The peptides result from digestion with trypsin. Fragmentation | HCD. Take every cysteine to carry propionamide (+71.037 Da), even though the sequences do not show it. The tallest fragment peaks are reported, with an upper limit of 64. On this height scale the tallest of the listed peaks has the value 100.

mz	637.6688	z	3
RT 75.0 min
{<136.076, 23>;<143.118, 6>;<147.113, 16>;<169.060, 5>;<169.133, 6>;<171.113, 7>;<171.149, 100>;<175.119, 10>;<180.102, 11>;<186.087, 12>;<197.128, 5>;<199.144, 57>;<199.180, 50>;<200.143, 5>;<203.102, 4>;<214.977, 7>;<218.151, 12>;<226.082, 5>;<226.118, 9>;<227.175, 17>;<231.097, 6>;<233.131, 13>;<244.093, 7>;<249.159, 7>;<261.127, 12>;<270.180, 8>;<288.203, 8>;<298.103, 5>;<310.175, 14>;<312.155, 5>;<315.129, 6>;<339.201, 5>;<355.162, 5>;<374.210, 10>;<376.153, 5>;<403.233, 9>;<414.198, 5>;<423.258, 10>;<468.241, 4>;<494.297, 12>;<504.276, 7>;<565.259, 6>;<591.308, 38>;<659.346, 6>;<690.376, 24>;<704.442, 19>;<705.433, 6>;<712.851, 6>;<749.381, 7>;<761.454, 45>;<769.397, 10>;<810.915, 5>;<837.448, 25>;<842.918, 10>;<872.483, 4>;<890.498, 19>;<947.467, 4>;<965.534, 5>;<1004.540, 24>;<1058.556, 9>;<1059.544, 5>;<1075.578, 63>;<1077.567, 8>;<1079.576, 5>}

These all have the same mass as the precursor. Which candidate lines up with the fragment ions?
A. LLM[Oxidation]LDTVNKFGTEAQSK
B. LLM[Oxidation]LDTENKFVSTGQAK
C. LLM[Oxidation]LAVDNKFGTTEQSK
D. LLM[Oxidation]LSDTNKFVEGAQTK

Choose B, LLM[Oxidation]LDTENKFVSTGQAK. b and y ions with a match: 6 for A, 14 for B, 6 for C and 7 for D.

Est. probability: 0.99
Annotated peaks:
199.18 → a2
591.31 → y6
837.45 → y8
690.38 → y7
227.18 → b2
147.11 → y1
218.15 → y2
374.21 → b3
842.92 → y15^2
769.40 → y14^2
403.23 → y4
504.28 → y5
712.85 → y13^2
1079.58 → y10
376.15 → internal-M[Oxidation]LD
810.92 → y15-64^2
965.53 → y9